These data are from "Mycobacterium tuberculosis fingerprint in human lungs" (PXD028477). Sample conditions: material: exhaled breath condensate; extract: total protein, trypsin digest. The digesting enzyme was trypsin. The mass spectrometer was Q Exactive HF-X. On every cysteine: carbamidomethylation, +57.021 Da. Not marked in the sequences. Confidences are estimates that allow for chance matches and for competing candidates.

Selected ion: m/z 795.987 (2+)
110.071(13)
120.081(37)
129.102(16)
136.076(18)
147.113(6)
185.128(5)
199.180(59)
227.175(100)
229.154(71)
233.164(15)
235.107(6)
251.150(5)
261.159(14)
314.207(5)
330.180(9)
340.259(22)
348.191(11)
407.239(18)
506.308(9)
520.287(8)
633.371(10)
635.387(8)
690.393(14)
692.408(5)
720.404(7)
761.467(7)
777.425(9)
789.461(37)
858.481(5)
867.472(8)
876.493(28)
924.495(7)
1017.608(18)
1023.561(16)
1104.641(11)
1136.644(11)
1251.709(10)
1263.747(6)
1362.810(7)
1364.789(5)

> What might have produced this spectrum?
LLLFSPSVVHLGVPL (0.99)

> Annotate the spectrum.
immonium H: 110.071
immonium F: 120.081
a2: 199.180
b2: 227.175
y2: 229.154
int. LF-CO: 233.164
int. FS: 235.107
int. HL: 251.150
int. LF: 261.159
int. LFS-H2O: 330.180
b3: 340.259
int. LFS: 348.191
int. VHLG: 407.239
int. PSVVH: 520.287
int. PSVVHL: 633.371
y6: 635.387
y10: 1017.608
y11: 1104.641
y12: 1251.709
b12: 1263.747
b13: 1362.810
y13: 1364.789

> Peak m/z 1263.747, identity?
The ion b12 gives the peak at m/z 1263.747; it corresponds to the first 12 residues (LLLFSPSVVHLG), charge 1+.

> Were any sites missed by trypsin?
Zero.

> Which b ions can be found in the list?
b2, b3, b12 and b13.